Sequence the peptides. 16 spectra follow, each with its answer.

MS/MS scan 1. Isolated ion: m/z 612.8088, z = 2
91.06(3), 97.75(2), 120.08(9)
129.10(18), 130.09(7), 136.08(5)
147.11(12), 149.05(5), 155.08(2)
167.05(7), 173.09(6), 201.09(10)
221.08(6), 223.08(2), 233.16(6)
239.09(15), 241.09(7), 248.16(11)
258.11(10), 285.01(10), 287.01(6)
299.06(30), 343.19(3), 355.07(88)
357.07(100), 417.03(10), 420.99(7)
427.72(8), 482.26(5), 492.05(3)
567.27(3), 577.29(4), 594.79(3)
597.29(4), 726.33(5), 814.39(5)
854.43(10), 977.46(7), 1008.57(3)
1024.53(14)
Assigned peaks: 129.10 = y1-H2O, 130.09 = y1-NH3, 136.08 = Imm-Y, 147.11 = y1, 173.09 = a2, 201.09 = b2, 248.16 = y2, 258.11 = b3, 427.72 = y7++, 482.26 = y4, 577.29 = y10++, 597.29 = y5, 726.33 = y6, 814.39 = b8, 854.43 = y7, 977.46 = b9, 1024.53 = y9
Peptide call: AEGLKEDAYTK (very high)
Monoisotopic mass: 1223.6034 Da | Precursor error: -0.3 ppm

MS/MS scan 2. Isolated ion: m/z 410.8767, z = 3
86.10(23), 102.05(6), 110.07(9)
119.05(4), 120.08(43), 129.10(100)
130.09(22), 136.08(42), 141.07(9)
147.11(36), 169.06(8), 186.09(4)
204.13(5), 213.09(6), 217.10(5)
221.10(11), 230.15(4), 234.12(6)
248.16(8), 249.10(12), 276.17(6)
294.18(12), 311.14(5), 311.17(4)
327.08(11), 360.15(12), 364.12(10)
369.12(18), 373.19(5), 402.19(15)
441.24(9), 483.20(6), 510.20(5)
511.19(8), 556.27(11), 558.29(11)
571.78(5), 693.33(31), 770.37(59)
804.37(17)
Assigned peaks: 120.08 = Imm-F, 129.10 = y1-H2O, 130.09 = y1-NH3, 136.08 = Imm-Y, 147.11 = y1, 169.06 = b2-NH3, 186.09 = b2, 213.09 = PD internal, 230.15 = y2-H2O, 248.16 = y2, 276.17 = FK internal, 311.14 = FY internal, 360.15 = PDF internal, 402.19 = b7-NH3++, 558.29 = y4, 571.78 = y9-NH3++, 770.37 = y6
Peptide call: ANFKPDFYTK (very high)
Monoisotopic mass: 1229.6081 Da | Precursor error: +0.2 ppm | From protein: CarboxypepD_reg-like domain-containing protein (SAMN05444388_101132, A0A1M5FW68)

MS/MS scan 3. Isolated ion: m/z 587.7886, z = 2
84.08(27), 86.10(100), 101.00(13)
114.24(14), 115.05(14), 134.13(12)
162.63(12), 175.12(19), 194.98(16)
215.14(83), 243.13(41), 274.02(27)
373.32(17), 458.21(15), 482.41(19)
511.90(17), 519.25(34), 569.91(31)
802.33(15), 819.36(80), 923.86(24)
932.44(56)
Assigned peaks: 86.10 = Imm-L/I, 175.12 = y1, 215.14 = a2, 243.13 = b2, 458.21 = y8-NH3++, 519.25 = y4, 802.33 = y7-NH3, 819.36 = y7, 932.44 = y8
Peptide call: EIIGNESQER (high)
Monoisotopic mass: 1173.5626 Da | Precursor error: +0.1 ppm | From protein: Phosphoribosylformylglycinamidine synthase (purL, A0A1J7BM76)

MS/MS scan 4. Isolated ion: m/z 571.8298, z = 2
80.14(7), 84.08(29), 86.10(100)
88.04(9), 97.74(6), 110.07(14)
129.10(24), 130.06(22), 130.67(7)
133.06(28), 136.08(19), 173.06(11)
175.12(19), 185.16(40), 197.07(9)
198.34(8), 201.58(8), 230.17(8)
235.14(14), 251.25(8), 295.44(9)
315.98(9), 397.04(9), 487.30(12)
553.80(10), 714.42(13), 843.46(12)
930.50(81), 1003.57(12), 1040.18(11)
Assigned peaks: 86.10 = Imm-L/I, 175.12 = y1, 185.16 = a2, 487.30 = y5, 714.42 = y8, 843.46 = y9, 930.50 = y10
Peptide call: IVSEGAVAAGIR (high)
Monoisotopic mass: 1141.6455 Da | Precursor error: -0.4 ppm | From protein: Alanine--tRNA ligase (alaS, A5FIP9)

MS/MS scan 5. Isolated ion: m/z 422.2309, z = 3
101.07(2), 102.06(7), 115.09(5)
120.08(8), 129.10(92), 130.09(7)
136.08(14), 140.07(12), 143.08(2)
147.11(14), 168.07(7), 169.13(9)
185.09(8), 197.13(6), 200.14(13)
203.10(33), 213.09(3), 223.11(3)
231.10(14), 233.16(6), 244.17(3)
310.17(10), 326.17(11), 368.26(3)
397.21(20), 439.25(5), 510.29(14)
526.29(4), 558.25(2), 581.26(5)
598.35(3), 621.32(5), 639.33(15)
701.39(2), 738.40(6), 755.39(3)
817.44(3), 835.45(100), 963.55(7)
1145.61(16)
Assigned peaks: 102.06 = Imm-E, 129.10 = y1-H2O, 130.09 = y1-NH3, 136.08 = Imm-Y, 147.11 = y1, 169.13 = PV-CO internal, 197.13 = PV internal, 200.14 = AK internal, 203.10 = a2, 213.09 = b2-H2O, 231.10 = b2, 310.17 = y2, 326.17 = PVE internal, 397.21 = y3, 439.25 = PVEI internal, 510.29 = y4, 526.29 = PVEIS internal, 621.32 = y5-H2O, 639.33 = y5, 738.40 = y6, 755.39 = b7, 817.44 = y7-H2O, 835.45 = y7, 963.55 = y8, 1145.61 = y10-H2O
Peptide call: TEAKPVEISYK (very high)
Monoisotopic mass: 1263.6711 Da | Precursor error: -0.2 ppm | From protein: Peptidase family M28 (SAMN05444388_103440, A0A1M5LFZ9)

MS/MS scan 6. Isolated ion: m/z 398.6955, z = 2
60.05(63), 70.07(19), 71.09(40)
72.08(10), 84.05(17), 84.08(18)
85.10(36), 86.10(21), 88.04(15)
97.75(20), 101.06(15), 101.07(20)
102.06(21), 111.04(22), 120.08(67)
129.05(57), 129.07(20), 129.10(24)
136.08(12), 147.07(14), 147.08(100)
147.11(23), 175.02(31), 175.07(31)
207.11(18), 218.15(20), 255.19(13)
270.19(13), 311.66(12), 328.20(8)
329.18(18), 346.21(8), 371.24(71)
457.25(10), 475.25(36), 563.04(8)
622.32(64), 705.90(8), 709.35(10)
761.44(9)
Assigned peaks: 60.05 = a1, 84.05 = Imm-E-H2O, 84.08 = Imm-K-NH3, 101.07 = Imm-Q, 102.06 = Imm-E, 120.08 = Imm-F, 129.10 = y1-H2O, 147.08 = a2, 147.11 = y1, 175.07 = b2, 218.15 = y2, 311.66 = y5++, 328.20 = y3-H2O, 329.18 = y3-NH3, 346.21 = y3, 457.25 = y4-H2O, 475.25 = y4, 622.32 = y5, 709.35 = y6
Peptide call: SSFEQAK (very high)
Monoisotopic mass: 795.3763 Da | Precursor error: +0.2 ppm | From protein: NlpC/P60 family protein (SAMN05444388_101515, A0A1M5GQA4)

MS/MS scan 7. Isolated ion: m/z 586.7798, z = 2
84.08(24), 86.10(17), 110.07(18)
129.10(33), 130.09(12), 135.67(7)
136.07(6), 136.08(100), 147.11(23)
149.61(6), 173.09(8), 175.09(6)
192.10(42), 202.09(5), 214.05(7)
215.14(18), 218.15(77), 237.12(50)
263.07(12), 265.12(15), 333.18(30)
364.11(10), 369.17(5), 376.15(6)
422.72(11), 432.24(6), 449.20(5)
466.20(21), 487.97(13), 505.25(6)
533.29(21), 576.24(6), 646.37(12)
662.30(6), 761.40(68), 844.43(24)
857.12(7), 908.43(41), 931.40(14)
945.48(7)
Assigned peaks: 84.08 = Imm-K-NH3, 86.10 = Imm-L/I, 129.10 = y1-H2O, 130.09 = y1-NH3, 136.08 = Imm-Y, 147.11 = y1, 215.14 = IT internal, 218.15 = y2, 237.12 = a2, 263.07 = M(+15.99)D internal, 265.12 = b2, 333.18 = y3, 376.15 = M(+15.99)DI internal, 432.24 = y4, 505.25 = y9++, 533.29 = y5, 646.37 = y6, 761.40 = y7, 844.43 = y8-CH4SO, 908.43 = y8
Peptide call: YTM(+15.99)DITVDAK (very high)
Monoisotopic mass: 1171.5431 Da | Precursor error: +1.7 ppm

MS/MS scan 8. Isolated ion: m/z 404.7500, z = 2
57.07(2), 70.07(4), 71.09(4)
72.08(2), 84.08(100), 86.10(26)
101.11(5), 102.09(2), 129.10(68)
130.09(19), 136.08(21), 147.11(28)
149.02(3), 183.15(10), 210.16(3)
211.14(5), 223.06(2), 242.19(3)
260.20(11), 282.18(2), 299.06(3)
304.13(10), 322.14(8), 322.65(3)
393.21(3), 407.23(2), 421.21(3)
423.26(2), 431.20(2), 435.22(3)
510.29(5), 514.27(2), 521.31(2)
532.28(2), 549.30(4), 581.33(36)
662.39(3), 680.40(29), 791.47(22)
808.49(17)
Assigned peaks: 72.08 = Imm-V, 84.08 = Imm-K-NH3, 86.10 = Imm-L/I, 101.11 = a1, 129.10 = y1-H2O, 130.09 = y1-NH3, 136.08 = Imm-Y, 147.11 = y1, 210.16 = b2-H2O, 211.14 = b2-NH3, 242.19 = y2-H2O, 260.20 = y2, 282.18 = b3-NH3, 304.13 = ASY-H2O internal, 322.14 = ASY internal, 421.21 = VASY internal, 423.26 = y3, 435.22 = ASYI internal, 510.29 = y4, 521.31 = a5, 532.28 = b5-NH3, 549.30 = b5, 581.33 = y5, 662.39 = b6, 680.40 = y6, 808.49 = parent
Peptide call: KVASYIK (very high)
Monoisotopic mass: 807.4854 Da | Precursor error: +0.0 ppm | From protein: Putative beta-lactamase-inhibitor-like, PepSY-like (SAMN05444388_10388, A0A1M5KIF4)

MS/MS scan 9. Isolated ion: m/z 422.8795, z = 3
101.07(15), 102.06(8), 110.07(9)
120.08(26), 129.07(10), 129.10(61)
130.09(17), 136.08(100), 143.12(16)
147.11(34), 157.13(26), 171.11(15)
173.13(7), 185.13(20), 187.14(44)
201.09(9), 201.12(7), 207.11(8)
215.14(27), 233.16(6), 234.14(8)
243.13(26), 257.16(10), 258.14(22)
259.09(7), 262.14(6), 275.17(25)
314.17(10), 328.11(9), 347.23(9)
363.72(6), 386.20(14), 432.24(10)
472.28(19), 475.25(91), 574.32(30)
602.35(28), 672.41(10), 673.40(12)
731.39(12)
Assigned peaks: 101.07 = Imm-Q, 102.06 = Imm-E, 129.10 = y1-H2O, 130.09 = y1-NH3, 136.08 = Imm-Y, 143.12 = VA-CO internal, 147.11 = y1, 157.13 = a2, 171.11 = VA internal, 185.13 = b2, 201.09 = AE internal, 215.14 = LE-CO internal, 243.13 = LE internal, 257.16 = y2-H2O, 258.14 = y2-NH3, 259.09 = EE internal, 275.17 = y2, 314.17 = b3, 386.20 = y3-H2O, 475.25 = y4, 574.32 = y5
Peptide call: ALEESYVAEQK (very high)
Monoisotopic mass: 1265.6139 Da | Precursor error: +2.1 ppm | From protein: Flotillin (SAMN05444388_10855, A0A1M5R9L7)

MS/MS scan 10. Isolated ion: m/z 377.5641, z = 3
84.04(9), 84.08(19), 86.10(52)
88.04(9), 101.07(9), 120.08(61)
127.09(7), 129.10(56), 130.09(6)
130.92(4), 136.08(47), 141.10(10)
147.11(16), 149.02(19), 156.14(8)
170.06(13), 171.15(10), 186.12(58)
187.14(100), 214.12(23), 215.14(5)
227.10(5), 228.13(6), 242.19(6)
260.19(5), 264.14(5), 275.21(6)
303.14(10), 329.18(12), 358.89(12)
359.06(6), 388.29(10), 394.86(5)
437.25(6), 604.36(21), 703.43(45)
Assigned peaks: 84.08 = Imm-K-NH3, 86.10 = Imm-L/I, 88.04 = Imm-D, 129.10 = y1-H2O, 130.09 = y1-NH3, 147.11 = y1, 187.14 = a2, 215.14 = b2, 275.21 = y2, 329.18 = b3, 388.29 = y3, 604.36 = y5, 703.43 = y6
Peptide call: TLNVVTDLKK (very high)
Monoisotopic mass: 1129.6707 Da | Precursor error: -0.2 ppm | From protein: Protein translocase subunit SecA (secA, A0A1M5JL05)

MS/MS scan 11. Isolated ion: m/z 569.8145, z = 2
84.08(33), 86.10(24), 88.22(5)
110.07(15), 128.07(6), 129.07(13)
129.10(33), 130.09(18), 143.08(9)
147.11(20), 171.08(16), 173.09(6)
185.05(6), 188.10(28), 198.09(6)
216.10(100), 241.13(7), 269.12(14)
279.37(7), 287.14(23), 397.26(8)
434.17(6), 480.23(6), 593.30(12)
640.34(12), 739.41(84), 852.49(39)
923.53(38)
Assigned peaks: 84.08 = Imm-K-NH3, 86.10 = Imm-L/I, 110.07 = Imm-H, 129.10 = y1-H2O, 130.09 = y1-NH3, 147.11 = y1, 173.09 = TA internal, 188.10 = a2, 198.09 = b2-H2O, 216.10 = b2, 269.12 = b3-H2O, 287.14 = b3, 397.26 = y3, 640.34 = y5, 739.41 = y6, 852.49 = y7, 923.53 = y8
Peptide call: NTAIVENHLK (very high)
Monoisotopic mass: 1137.6142 Da | Precursor error: +0.2 ppm | From protein: Catechol 2,3-dioxygenase (SAMN05444388_104395, A0A1M5N2A4)

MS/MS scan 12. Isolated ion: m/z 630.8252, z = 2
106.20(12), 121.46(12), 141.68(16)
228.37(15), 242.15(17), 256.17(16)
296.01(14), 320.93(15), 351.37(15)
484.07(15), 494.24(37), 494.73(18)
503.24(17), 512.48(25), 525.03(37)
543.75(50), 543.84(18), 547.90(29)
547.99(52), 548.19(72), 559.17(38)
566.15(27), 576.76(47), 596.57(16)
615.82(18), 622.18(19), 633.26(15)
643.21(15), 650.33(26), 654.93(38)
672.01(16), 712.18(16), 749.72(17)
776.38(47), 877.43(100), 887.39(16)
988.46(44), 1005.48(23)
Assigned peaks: 256.17 = b3, 494.24 = y9-H2O++, 494.73 = y9-NH3++, 503.24 = y9++, 776.38 = y7, 877.43 = y8, 988.46 = y9-NH3, 1005.48 = y9
Peptide call: AAIQTGEEDKAK (high)
Monoisotopic mass: 1259.6357 Da | Precursor error: +0.1 ppm | From protein: Tetratricopeptide repeat-containing protein (SAMN05444388_10615, A0A1M5PRA7)

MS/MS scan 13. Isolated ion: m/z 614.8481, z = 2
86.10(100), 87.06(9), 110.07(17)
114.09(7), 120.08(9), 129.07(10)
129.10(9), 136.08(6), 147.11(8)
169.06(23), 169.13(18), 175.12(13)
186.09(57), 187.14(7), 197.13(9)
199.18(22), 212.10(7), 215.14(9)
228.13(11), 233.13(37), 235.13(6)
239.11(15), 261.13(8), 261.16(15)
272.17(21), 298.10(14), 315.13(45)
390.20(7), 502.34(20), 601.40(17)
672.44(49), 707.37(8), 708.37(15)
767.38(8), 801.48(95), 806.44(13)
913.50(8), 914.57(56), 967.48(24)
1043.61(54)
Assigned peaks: 86.10 = Imm-L/I, 169.06 = b2-NH3, 175.12 = y1, 186.09 = b2, 187.14 = TL-CO internal, 197.13 = TL-H2O internal, 215.14 = TL internal, 298.10 = b3-NH3, 315.13 = b3, 502.34 = y4, 601.40 = y5, 672.44 = y6, 801.48 = y7, 914.57 = y8, 1043.61 = y9
Peptide call: GQEIEAVTLLR (very high)
Monoisotopic mass: 1227.6823 Da | Precursor error: -0.5 ppm

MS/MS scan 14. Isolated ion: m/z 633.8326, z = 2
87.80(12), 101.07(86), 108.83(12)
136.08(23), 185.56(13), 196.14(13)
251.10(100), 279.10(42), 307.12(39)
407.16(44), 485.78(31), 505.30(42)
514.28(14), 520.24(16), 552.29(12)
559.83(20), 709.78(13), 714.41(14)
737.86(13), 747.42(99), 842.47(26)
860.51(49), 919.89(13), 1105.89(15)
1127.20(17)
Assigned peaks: 101.07 = Imm-Q, 136.08 = Imm-Y, 251.10 = a2, 279.10 = b2, 407.16 = b3, 485.78 = y9-H2O++, 505.30 = y5, 520.24 = b4, 747.42 = y7, 860.51 = y8
Peptide call: DYQIIEGTISK (high)
Monoisotopic mass: 1265.6503 Da | Precursor error: +0.2 ppm | From protein: Uncharacterized protein (SAMN05444388_10628, A0A1M5PS38)

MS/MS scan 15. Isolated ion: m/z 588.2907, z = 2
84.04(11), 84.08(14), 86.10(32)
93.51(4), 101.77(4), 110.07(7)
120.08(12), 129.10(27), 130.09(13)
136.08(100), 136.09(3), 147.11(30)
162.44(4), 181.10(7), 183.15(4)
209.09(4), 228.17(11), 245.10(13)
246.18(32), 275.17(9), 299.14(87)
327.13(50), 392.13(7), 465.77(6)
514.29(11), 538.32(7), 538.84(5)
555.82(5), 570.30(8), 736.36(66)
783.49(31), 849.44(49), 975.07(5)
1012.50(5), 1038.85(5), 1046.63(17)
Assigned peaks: 84.04 = Imm-E-H2O, 84.08 = Imm-K-NH3, 86.10 = Imm-L/I, 120.08 = Imm-F, 129.10 = y1-H2O, 130.09 = y1-NH3, 136.08 = Imm-Y, 147.11 = y1, 275.17 = y3, 299.14 = a2, 327.13 = b2, 736.36 = y7, 849.44 = y8, 1012.50 = y9
Peptide call: YYIFGQEGAK (very high)
Monoisotopic mass: 1174.5659 Da | Precursor error: +0.8 ppm

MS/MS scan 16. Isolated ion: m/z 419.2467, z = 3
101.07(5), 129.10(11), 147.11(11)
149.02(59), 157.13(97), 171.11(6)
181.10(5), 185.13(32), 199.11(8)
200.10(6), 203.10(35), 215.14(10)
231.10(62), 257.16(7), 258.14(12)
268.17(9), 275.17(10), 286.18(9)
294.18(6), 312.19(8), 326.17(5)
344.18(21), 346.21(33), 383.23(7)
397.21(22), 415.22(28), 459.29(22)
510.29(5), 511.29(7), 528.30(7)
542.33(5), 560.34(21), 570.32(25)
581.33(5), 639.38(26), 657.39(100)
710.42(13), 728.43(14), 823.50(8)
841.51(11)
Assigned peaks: 101.07 = Imm-Q, 129.10 = y1-H2O, 147.11 = y1, 157.13 = a2, 171.11 = PT-CO internal, 181.10 = PT-H2O internal, 185.13 = b2, 199.11 = PT internal, 200.10 = AQ internal, 203.10 = TE-CO internal, 215.14 = IT internal, 231.10 = TE internal, 257.16 = y2-H2O, 258.14 = y2-NH3, 268.17 = b3-H2O, 275.17 = y2, 286.18 = b3, 294.18 = PTI-H2O internal, 312.19 = PTI internal, 326.17 = ITE-H2O internal, 344.18 = ITE internal, 346.21 = y3, 383.23 = IAPT internal, 397.21 = b4-H2O, 415.22 = b4, 459.29 = y4, 510.29 = b5-H2O, 511.29 = PTIAQ internal, 528.30 = b5, 542.33 = y5-H2O, 560.34 = y5, 581.33 = b6-H2O, 639.38 = y6-H2O, 657.39 = y6, 710.42 = y7-H2O, 728.43 = y7, 823.50 = y8-H2O, 841.51 = y8
Peptide call: AITEIAPTIAQK (very high)
Monoisotopic mass: 1254.7184 Da | Precursor error: -0.1 ppm

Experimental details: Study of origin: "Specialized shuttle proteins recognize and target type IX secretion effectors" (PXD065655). Sampled organism(s): Flavobacterium johnsoniae. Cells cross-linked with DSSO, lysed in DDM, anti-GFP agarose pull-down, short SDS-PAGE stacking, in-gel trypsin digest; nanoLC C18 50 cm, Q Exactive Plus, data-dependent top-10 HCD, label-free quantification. Proteolytic enzyme: trypsin. Data were collected on Q Exactive Plus. Note that fragments of known charge are reported as if singly charged.